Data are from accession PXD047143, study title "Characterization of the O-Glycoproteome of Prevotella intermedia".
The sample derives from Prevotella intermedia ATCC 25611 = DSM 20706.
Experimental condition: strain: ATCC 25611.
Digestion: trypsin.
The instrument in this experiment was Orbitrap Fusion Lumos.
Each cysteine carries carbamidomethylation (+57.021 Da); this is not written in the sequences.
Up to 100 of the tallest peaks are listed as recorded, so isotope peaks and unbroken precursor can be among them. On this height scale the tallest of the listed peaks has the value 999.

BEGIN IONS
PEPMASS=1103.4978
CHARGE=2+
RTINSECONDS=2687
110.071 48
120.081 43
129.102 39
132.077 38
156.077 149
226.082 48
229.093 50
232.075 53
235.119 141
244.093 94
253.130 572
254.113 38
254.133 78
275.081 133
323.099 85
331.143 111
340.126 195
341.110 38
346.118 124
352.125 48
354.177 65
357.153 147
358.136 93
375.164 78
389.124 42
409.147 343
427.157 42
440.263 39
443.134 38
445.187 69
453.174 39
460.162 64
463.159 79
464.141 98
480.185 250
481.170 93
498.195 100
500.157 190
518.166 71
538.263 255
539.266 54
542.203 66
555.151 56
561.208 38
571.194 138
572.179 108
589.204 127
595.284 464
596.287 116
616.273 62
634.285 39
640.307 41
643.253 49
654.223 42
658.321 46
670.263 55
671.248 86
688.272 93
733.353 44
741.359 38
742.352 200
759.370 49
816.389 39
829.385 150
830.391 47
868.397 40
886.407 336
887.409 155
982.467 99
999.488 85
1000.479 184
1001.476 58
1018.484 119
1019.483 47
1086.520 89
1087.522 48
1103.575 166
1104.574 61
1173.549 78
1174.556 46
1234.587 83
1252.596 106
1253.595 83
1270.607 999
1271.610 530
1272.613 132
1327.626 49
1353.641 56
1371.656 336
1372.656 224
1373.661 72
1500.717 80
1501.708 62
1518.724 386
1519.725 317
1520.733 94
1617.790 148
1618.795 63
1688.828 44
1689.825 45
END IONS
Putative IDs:
1. ENNCAVFTPSSIGSFGPSTPH, probability 0.99
Modified residues: only the fixed ones
Formula: C95H140N26O33S
Calculated mass: 2204.9797 Da
Explained intensity: 75%
Termini: one end was not made by the enzyme
Order taken from the database: E1-N2, P17-S18
Annotated peaks:
| m/z | ion |
|---|---|
| 156.077 | y1 |
| 253.130 | y2 |
| 354.177 | y3 |
| 538.263 | y5 |
| 595.284 | y6 |
| 742.352 | y7 |
| 829.385 | y8 |
| 886.407 | y9 |
| 999.488 | y10 |
| 1086.520 | y11 |
| 1173.549 | y12 |
| 1270.607 | y13 |
| 1371.656 | y14 |
| 1518.724 | y15 |
| 1617.790 | y16 |
| 1688.828 | y17 |
| 244.093 | b2 |
| 358.136 | b3 |
| 518.166 | b4 |
| 589.204 | b5 |
| 688.272 | b6 |
| 235.119 | y2-H2O |
| 868.397 | y9-H2O |
| 1252.596 | y13-H2O |
| 1353.641 | y14-H2O |
| 1500.717 | y15-H2O |
| 226.082 | b2-H2O |
| 340.126 | b3-H2O |
| 341.110 | b3-NH3 |
| 500.157 | b4-H2O |
| 571.194 | b5-H2O |
| 572.179 | b5-NH3 |
| 670.263 | b6-H2O |
| 671.248 | b6-NH3 |
| 561.208 | a5 |
| 229.093 | int(NN) |
| 232.075 | int(CA) |
| 275.081 | int(NC) |
| 331.143 | int(CAV) |
| 346.118 | int(NCA) |
| 389.124 | int(NNC) |
| 445.187 | int(NCAV) |
| 460.162 | int(NNCA) |
| 110.071 | imm(H) |
| 120.081 | imm(F) |
| 254.133 | y2 M+1 |
| 539.266 | y5 M+1 |
| 596.287 | y6 M+1 |
| 830.391 | y8 M+1 |
| 887.409 | y9 M+1 |
| 1087.522 | y11 M+1 |
| 1174.556 | y12 M+1 |
| 1253.595 | y13-H2O M+1 |
| 1271.610 | y13 M+1 |
| 1272.613 | y13 M+2 |
| 1372.656 | y14 M+1 |
| 1373.661 | y14 M+2 |
| 1501.708 | y15-H2O M+1 |
| 1519.725 | y15 M+1 |
| 1520.733 | y15 M+2 |
| 1618.795 | y16 M+1 |
| 1689.825 | y17 M+1 |